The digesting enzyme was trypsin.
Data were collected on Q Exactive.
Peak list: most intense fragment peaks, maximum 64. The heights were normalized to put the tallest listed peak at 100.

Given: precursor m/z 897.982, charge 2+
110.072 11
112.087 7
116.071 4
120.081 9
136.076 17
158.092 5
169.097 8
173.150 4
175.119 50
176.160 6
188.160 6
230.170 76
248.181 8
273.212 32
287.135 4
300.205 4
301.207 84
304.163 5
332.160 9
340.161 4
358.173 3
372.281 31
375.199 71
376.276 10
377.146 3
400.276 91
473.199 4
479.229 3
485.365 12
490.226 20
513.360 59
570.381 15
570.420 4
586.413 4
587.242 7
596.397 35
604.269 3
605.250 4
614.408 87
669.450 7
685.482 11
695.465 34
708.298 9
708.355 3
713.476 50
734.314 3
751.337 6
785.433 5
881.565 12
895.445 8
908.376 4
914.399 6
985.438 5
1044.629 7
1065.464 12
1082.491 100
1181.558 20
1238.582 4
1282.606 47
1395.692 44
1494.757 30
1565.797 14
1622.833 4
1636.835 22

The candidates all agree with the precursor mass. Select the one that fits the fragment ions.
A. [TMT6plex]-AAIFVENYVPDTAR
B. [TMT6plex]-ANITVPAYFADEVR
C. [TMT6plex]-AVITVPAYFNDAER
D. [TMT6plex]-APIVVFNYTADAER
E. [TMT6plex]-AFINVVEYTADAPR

(C)

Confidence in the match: very strong, 99%
Ion assignments: 112.087 [imm. R-17], 120.081 [imm. F], 136.076 [imm. Y], 158.092 [y1-17], 169.097 [internal PA], 175.119 [y1], 230.170 [tag ion], 273.212 [a1], 287.135 [y2-17], 301.207 [b1], 304.163 [y2], 332.160 [internal PAY], 358.173 [y3-17], 372.281 [a2], 375.199 [y3], 377.146 [internal FND], 400.276 [b2], 473.199 [y4-17], 479.229 [internal PAYF], 485.365 [a3], 490.226 [y4], 513.360 [b3], 586.413 [a4], 587.242 [y5-17], 596.397 [b4-18], 604.269 [y5], 614.408 [b4], 685.482 [a5], 695.465 [b5-18], 708.298 [internal PAYFND], 713.476 [b5], 734.314 [y6-17], 751.337 [y6], 881.565 [b7], 914.399 [y7], 985.438 [y8], 1044.629 [b8], 1065.464 [y9-17], 1082.491 [y9], 1181.558 [y10], 1282.606 [y11], 1395.692 [y12], 1494.757 [y13]